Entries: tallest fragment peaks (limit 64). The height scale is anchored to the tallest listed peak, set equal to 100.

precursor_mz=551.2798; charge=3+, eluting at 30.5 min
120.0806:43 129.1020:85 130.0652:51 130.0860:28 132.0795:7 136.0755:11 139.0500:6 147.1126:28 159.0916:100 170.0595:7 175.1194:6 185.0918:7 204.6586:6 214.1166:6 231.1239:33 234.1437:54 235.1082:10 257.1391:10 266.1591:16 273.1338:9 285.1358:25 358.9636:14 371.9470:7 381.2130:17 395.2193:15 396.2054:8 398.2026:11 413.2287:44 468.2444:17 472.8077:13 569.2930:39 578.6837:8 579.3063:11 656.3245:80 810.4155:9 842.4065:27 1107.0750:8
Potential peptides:
1. KHFPSVNWSTSFSK (secure)
Matched intensity: 78%
Cleavages seen: 9 of 13
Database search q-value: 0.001
Source protein: V-type proton ATPase catalytic subunit A (vapA, Q76NM6)
Location: 437-450
Organism: Plasmodium falciparum
Order not shown by the fragments: K1-H2, P4-N7
Ions assigned: 147.11 (y1), 234.14 (y2), 381.21 (y3), 468.24 (y4), 569.29 (y5), 656.32 (y6), 842.41 (y7), 266.16 (b2), 413.23 (b3), 129.10 (y1-H2O), 130.09 (y1-NH3), 395.22 (b3-H2O), 396.21 (b3-NH3), 579.31 (b5-H2O), 185.09 (int PS), 214.12 (int VN), 235.11 (int SF), 257.14 (int HF-CO), 285.14 (int HF), 398.20 (int PSVN), 120.08 (Imm-F), 159.09 (Imm-W)

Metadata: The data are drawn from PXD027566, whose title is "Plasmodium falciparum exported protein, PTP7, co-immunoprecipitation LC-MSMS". Derived from Plasmodium falciparum 3D7. Sample conditions: material: infected red blood cells, mid-trophozoite stage; genotype: PTP7-GFP endogenous tag; treatment: GFP-Trap pull-down of PTP7-GFP; time: mid-trophozoite stage; medium: RPMI 1640 with human serum and AlbuMAX II, human red blood cells; extract: co-immunoprecipitation eluate (GFP-Trap). The proteins underwent trypsin digestion. Acquisition was done on Q Exactive HF.